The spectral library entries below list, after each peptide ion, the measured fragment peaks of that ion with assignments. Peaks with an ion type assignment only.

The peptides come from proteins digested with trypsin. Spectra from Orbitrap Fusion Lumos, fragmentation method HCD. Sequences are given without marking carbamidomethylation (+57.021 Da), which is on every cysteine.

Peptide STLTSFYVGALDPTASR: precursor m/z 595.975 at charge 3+
120.0804	76	imm(F)
129.0657	29	internal-GA
136.0765	135	imm(Y)
161.0924	41	a2
171.0761	40	b2-18
175.1191	41	y1
189.0864	59	b2
229.1180	39	internal-LD
266.1490	303	y5^2
284.1605	96	b3-18
323.6615	42	y6^2
333.1869	33	y3
357.1779	78	internal-GALD
403.2177	37	b4
434.2380	89	y4
513.2855	34	y5-18
531.2908	999	y5
619.3068	64	b6-18
646.3170	397	y6
759.4041	156	y7
782.3752	87	b7-18
800.3904	62	b7
830.4395	77	y8
887.4604	470	y9
986.5357	92	y10
1027.5114	46	b10
Confidence in the match: 99%

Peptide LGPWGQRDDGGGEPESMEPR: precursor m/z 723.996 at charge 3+
227.1026	79	internal-EP
256.1450	108	internal-PW-28
272.1740	300	y2
284.1416	81	internal-PW
414.1898	59	y7-18^2
423.1965	966	y7^2
564.2436	78	y11-18^2
619.2877	289	y5
663.3008	154	b13^2
667.2911	658	y18^3
718.0024	91	prec-18^3
748.3306	137	y6
830.3607	84	y15^2
845.3861	999	y7
849.8574	60	y16-18^2
858.8655	639	y16^2
951.9116	342	y17^2
1000.4373	126	y18^2
1000.9385	197	y18^2 13C
1025.4716	71	b9
1028.9519	294	y19^2
1145.4951	63	y11
1325.5857	405	b13
Confidence in the match: 99%